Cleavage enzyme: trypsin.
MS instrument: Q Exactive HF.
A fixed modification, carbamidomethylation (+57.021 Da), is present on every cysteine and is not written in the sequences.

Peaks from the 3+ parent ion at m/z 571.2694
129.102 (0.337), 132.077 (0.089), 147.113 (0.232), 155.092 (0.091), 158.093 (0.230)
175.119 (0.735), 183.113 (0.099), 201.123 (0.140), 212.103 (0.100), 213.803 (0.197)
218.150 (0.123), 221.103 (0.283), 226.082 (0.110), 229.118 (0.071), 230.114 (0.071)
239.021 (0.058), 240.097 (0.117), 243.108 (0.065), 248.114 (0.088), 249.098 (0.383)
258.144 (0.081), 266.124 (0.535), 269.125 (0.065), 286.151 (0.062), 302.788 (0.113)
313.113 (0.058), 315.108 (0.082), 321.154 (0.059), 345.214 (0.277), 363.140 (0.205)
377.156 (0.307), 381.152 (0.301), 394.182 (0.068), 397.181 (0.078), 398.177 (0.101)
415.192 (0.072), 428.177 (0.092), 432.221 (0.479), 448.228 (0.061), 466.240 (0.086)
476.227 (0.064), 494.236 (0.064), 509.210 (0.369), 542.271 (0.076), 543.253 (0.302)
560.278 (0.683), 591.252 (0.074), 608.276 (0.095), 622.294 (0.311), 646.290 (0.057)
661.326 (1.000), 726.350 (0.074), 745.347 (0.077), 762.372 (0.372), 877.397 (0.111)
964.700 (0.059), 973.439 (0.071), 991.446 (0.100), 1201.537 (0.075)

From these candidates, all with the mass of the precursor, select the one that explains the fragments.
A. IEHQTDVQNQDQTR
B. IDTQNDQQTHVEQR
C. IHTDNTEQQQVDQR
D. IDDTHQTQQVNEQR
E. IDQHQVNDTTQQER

Answer: E
Matching the b and y ions to the spectrum gives 2 for A, 4 for B, 1 for C, 3 for D and 10 for E.

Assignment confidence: very strong
Annotated peaks: 175.119 y1 +R; 432.221 y3 +QE; 560.278 y4 +Q; 661.326 y5 +T; 762.372 y6 +T; 877.397 y7 +D; 991.446 y8 +N; 229.118 b2 +ID; 494.236 b4 +QH; 622.294 b5 +Q; 158.093 y1-NH3; 286.151 y2-H2O; 415.192 y3-NH3; 542.271 y4-H2O; 543.253 y4-NH3; 745.347 y6-NH3; 973.439 y8-H2O; 1201.537 y10-NH3; 476.227 b4-H2O; 201.123 a2; 466.240 a4; 212.103 int(TQ-H2O); 230.114 int(TQ); 266.124 int(QH); 381.152 int(DQH); 394.182 int(QHQ); 509.210 int(DQHQ)